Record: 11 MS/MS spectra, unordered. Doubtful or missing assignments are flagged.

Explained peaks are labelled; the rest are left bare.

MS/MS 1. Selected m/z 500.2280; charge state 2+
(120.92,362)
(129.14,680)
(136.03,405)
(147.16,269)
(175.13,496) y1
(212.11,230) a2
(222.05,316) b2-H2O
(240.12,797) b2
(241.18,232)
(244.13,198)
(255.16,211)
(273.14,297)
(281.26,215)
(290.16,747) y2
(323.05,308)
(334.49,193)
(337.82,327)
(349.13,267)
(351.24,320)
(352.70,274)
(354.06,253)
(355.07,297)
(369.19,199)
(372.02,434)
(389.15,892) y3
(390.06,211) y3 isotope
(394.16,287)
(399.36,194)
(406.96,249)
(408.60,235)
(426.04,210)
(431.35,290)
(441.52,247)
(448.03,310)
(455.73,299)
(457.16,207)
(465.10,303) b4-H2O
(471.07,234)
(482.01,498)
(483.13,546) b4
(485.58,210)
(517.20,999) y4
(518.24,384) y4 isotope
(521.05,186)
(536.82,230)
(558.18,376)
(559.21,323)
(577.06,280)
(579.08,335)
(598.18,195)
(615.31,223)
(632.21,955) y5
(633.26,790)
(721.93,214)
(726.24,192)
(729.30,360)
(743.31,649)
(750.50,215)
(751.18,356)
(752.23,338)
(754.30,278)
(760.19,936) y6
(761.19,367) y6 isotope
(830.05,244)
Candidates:
1) [Ammonia-loss]-QQQDQVDR (0.99)
Molecular formula: C39H62N14O17
Calculated monoisotopic mass: 998.4417 Da
Bond coverage: 6 of 7
Residues the ladder does not order: Q1-Q2

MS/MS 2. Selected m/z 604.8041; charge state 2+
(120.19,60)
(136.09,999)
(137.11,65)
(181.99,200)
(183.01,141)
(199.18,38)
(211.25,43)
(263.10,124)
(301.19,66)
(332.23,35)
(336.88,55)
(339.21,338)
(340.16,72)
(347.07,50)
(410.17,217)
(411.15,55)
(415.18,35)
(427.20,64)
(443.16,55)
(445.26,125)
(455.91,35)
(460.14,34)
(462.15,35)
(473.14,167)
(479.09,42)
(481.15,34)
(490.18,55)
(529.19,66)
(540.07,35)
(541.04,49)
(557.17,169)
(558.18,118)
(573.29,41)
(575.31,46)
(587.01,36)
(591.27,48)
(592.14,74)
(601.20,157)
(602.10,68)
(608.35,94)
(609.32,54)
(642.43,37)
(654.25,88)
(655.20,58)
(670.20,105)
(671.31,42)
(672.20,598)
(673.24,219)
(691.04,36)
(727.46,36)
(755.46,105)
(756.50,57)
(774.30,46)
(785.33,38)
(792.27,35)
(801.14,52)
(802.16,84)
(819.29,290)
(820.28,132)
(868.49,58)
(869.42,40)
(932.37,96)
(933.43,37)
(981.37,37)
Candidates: not identified

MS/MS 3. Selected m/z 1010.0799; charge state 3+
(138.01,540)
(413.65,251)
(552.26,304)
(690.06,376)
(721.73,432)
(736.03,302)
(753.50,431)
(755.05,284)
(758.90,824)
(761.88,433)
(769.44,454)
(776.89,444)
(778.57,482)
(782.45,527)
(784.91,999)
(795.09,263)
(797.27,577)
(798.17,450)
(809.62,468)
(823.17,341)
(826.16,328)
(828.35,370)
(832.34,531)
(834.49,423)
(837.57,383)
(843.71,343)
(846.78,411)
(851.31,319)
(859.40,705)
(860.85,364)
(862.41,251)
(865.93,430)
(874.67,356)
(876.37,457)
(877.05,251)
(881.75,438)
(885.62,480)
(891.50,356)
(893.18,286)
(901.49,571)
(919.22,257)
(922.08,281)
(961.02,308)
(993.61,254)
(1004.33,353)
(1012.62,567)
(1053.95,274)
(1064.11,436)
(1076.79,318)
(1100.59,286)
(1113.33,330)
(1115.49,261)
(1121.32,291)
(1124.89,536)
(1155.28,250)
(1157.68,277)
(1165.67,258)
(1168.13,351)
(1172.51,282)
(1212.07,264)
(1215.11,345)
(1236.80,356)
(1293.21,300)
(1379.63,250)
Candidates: unknown

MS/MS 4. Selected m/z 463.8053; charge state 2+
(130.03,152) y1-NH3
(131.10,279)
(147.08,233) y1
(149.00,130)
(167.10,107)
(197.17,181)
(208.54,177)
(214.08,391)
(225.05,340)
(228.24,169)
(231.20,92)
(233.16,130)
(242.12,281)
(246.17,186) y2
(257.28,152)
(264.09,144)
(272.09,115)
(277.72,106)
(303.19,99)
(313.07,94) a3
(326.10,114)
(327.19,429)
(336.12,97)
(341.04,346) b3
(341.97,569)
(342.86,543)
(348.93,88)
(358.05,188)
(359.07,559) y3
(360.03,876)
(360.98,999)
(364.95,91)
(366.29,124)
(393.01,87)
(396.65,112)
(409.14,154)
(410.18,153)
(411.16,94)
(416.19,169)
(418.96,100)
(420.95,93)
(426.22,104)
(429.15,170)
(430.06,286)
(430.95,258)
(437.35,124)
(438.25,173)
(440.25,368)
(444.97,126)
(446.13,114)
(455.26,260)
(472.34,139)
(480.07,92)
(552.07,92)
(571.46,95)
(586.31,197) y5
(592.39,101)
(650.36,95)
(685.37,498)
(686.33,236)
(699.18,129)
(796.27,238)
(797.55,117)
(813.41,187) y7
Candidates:
1) LNLGK[Acetyl]LVK (0.98)
Molecular formula: C43H79N11O11
Calculated monoisotopic mass: 925.5961 Da
Bond coverage: 5 of 7
Residues the ladder does not order: N2-L3, G4-K5

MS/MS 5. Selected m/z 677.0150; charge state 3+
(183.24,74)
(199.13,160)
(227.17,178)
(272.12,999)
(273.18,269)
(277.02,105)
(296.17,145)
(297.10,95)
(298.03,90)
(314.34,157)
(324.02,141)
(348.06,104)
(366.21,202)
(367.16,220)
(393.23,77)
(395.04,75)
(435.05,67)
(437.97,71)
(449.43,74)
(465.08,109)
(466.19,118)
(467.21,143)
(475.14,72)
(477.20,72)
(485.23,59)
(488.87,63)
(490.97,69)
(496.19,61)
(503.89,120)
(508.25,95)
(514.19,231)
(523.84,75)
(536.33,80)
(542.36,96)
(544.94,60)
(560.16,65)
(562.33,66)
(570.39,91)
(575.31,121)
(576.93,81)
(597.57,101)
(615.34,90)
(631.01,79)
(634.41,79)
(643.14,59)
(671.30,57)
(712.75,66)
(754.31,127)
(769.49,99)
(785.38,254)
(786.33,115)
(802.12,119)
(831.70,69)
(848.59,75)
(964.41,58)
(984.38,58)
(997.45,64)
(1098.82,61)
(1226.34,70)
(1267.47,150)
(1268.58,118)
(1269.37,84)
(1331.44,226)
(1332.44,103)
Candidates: no peptide assigned

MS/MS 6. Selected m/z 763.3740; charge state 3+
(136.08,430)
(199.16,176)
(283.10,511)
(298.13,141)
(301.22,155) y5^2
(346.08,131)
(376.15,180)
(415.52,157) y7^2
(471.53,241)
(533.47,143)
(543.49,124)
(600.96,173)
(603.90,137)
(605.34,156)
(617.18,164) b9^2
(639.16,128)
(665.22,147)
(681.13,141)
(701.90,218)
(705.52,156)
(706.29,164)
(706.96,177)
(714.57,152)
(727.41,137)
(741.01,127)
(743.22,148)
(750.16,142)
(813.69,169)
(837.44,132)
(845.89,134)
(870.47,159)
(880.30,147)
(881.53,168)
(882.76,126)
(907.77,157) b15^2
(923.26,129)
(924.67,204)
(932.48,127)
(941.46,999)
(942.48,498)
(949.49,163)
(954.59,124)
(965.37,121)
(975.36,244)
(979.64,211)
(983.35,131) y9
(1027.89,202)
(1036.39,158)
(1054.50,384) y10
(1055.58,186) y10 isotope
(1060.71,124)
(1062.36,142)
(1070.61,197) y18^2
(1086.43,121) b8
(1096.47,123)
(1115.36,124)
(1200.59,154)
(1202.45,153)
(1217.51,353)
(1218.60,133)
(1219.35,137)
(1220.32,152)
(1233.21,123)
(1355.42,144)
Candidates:
1) FLKM[Oxidation]HFHEM[Oxidation]AGPNNQLNVK isolated at M+1 (0.85)
Molecular formula: C101H155N29O28S2
Calculated monoisotopic mass: 2286.1038 Da
Bond coverage: 7 of 18
Residues the ladder does not order: L2-E8, G11-P12, L16-K19

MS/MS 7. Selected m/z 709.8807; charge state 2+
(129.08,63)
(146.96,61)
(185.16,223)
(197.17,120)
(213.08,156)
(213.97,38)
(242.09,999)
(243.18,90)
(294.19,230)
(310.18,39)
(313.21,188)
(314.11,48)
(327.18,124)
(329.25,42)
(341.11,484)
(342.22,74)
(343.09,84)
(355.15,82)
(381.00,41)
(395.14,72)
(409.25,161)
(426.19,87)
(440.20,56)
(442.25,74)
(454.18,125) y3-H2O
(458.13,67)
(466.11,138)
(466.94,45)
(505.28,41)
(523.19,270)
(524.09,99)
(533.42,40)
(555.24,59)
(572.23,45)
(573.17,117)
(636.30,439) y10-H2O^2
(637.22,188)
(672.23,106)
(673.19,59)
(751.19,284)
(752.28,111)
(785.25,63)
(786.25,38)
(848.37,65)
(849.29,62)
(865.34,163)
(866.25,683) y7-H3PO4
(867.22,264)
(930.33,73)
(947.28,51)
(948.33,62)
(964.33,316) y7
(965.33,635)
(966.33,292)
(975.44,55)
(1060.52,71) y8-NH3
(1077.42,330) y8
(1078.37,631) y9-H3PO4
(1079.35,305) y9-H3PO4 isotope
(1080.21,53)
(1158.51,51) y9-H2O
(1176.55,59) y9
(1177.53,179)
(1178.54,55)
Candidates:
1) ELVLPDS[Phospho]LK[Acetyl]LK[Acetyl] (0.98)
Molecular formula: C62H108N13O22P
Calculated monoisotopic mass: 1417.7469 Da
Bond coverage: 3 of 10
Residues the ladder does not order: E1-L2, P5-K11

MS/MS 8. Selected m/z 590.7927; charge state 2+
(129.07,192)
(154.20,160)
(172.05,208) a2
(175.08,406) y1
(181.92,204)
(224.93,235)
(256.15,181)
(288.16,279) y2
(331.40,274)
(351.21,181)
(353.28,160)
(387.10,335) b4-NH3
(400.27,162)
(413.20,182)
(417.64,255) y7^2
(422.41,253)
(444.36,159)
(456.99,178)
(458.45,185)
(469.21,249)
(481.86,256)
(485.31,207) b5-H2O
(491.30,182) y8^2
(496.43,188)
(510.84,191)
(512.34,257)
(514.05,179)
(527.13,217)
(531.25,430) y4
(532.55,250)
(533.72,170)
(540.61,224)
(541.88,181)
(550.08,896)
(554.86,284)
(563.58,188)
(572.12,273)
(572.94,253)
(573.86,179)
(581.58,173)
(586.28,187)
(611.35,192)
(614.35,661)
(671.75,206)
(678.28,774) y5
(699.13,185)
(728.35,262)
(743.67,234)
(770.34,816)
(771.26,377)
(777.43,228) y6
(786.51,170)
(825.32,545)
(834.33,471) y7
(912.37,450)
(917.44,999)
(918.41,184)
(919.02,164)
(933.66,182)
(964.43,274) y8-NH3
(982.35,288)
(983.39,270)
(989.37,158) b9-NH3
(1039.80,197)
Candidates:
1) QAFGVM[Oxidation]NELR (0.99)
Molecular formula: C50H81N15O16S
Calculated monoisotopic mass: 1179.5706 Da
Bond coverage: 7 of 9
Residues the ladder does not order: Q1-A2, N7-E8

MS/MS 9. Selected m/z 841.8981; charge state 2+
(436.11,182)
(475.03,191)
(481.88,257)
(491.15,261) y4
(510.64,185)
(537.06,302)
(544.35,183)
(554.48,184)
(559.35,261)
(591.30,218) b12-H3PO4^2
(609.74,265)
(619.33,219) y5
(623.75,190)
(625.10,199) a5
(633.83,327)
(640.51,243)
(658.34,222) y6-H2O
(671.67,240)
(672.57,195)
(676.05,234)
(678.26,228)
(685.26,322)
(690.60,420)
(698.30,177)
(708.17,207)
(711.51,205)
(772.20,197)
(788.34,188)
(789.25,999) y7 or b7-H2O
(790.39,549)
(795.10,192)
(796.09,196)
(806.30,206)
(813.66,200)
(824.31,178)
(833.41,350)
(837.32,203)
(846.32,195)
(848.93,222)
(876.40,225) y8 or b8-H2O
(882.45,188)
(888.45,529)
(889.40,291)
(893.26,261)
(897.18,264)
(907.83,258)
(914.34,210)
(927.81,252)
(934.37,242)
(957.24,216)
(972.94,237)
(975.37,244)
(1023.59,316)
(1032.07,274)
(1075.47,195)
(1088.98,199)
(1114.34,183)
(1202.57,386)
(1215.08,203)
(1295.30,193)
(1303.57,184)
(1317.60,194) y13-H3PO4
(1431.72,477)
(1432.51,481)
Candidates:
1) K[Acetyl]PT[Phospho]TCPGSIGKSQTR (0.90)
Molecular formula: C66H116N21O26PS
Calculated monoisotopic mass: 1681.7859 Da
Bond coverage: 2 of 14
Residues the ladder does not order: K1-G10, S12-R15

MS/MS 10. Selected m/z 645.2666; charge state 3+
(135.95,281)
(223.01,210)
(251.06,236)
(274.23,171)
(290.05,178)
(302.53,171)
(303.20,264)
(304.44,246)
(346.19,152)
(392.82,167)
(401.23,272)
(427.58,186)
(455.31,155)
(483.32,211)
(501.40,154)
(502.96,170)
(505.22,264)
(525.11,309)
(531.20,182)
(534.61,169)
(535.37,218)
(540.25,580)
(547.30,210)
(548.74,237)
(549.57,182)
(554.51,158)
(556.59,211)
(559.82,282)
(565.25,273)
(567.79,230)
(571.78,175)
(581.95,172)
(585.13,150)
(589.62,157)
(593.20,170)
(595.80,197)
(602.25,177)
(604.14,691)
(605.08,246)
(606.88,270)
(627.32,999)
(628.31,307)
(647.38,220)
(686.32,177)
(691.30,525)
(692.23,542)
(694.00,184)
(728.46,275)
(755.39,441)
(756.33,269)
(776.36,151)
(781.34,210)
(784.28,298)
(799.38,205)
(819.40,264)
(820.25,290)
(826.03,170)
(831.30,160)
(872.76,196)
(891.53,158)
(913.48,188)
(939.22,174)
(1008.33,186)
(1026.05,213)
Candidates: unknown

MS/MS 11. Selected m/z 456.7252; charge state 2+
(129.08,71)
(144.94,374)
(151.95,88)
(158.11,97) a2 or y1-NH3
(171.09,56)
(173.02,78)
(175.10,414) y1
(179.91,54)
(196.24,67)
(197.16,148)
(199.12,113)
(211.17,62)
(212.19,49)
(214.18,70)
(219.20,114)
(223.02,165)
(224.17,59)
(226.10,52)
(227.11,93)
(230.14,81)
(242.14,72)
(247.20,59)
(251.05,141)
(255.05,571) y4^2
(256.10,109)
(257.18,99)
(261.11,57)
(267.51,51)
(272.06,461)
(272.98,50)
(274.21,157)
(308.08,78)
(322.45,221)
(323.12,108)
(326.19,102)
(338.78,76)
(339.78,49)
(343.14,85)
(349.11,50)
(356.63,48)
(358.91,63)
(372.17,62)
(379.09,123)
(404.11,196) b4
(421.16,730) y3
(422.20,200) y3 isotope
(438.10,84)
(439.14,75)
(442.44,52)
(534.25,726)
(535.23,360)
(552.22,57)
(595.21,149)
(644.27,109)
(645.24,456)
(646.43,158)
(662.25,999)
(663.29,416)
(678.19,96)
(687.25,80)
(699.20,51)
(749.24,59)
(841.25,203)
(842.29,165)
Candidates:
1) QGM[Oxidation]ASVFR isolated at M+1 (0.90)
Molecular formula: C38H62N12O12S
Calculated monoisotopic mass: 910.4331 Da
Bond coverage: 3 of 7
Residues the ladder does not order: Q1-A4, V6-F7

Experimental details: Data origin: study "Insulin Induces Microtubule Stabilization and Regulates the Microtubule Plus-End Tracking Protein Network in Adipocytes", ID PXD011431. The study's record names Rattus norvegicus and Mus musculus. The study asks how insulin regulates microtubules and the plus-end tracking protein network, centred on CLASP2 and G2L1, in 3T3-L1 adipocytes. Targeted phosphoproteomics of immunoprecipitated proteins in insulin-treated versus untreated cells, and G2L1 interactome studies, were done by gel-based LC-MS. Fragment tolerance: 0.5 m/z.